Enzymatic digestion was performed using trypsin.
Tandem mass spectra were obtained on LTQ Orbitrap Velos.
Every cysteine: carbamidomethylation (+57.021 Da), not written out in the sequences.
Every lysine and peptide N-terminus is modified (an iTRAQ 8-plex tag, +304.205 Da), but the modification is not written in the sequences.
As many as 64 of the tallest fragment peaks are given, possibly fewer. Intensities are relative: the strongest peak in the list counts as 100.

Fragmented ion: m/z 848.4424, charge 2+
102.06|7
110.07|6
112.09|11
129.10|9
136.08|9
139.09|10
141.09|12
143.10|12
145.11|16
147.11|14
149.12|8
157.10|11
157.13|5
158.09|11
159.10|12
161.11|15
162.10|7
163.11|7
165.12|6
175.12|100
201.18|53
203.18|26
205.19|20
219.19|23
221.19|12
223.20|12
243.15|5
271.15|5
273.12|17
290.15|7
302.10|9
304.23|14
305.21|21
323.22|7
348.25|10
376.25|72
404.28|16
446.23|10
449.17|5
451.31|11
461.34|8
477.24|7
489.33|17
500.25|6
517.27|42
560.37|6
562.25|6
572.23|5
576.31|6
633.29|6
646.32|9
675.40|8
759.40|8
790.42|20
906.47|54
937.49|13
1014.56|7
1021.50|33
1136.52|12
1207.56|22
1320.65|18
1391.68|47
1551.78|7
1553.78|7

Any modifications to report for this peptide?
Yep: deamidation on Q8.

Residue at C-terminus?
That is arginine (R).

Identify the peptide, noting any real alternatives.
ALADDFLQ[Deamidated]AGVDR 0.99

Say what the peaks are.
112.09,imm. R-NH3
129.10,internal GV-CO
157.10,internal GV
158.09,y1-NH3
175.12,y1
273.12,y2-NH3
290.15,y2
302.10,internal ADD
348.25,a1
376.25,b1
446.23,y4
449.17,internal ADDF
461.34,a2
489.33,b2
500.25,y5-NH3
517.27,y5
560.37,b3
646.32,y6
675.40,b4
759.40,y7
790.42,b5
906.47,y8
937.49,b6
1021.50,y9
1136.52,y10
1207.56,y11
1320.65,y12

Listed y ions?
y1, y2, y4, y5, y6, y7, y8, y9, y10, y11 and y12.

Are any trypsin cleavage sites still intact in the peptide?
Zero.

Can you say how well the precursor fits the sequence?
A theoretical m/z of 848.4464 puts the error at -4.7 ppm.